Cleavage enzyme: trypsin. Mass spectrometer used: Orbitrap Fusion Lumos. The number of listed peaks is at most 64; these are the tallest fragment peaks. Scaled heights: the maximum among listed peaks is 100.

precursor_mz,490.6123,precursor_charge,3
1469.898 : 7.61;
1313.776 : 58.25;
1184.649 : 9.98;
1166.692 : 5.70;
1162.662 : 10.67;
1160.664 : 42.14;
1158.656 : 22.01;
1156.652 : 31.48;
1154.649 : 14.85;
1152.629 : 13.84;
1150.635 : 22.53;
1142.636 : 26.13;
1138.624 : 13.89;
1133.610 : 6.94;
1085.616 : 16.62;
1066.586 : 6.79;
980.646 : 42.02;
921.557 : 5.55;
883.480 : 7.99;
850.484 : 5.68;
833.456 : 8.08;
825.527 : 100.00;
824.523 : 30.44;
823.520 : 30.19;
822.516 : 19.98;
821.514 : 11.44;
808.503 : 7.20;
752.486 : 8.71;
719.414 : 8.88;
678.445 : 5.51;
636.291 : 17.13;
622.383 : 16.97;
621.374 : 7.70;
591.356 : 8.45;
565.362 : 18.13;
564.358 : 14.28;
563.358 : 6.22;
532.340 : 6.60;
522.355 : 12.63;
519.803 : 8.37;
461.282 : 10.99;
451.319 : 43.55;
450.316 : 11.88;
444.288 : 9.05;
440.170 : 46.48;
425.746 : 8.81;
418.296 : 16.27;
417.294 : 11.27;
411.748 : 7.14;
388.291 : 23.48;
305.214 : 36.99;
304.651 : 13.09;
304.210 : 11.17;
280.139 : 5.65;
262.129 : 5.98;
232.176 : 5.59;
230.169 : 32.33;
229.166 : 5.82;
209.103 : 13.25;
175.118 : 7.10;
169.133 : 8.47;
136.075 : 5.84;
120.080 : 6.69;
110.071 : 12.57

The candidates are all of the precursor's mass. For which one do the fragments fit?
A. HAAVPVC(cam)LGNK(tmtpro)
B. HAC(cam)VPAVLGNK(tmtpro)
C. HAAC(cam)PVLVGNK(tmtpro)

Answer: C (HAAC(cam)PVLVGNK(tmtpro)). Per candidate, the matched b and y ions number 5 for A, 5 for B and 7 for C.

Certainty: 99%
Matched peaks:
* 110.071 = imm(H)
* 209.103 = b_2
* 262.129 = b_3-H2O
* 280.139 = b_3
* 305.214 = whole tag
* 440.170 = b_4
* 451.319 = y_1
* 565.362 = y_2
* 622.383 = y_3
* 636.291 = b_6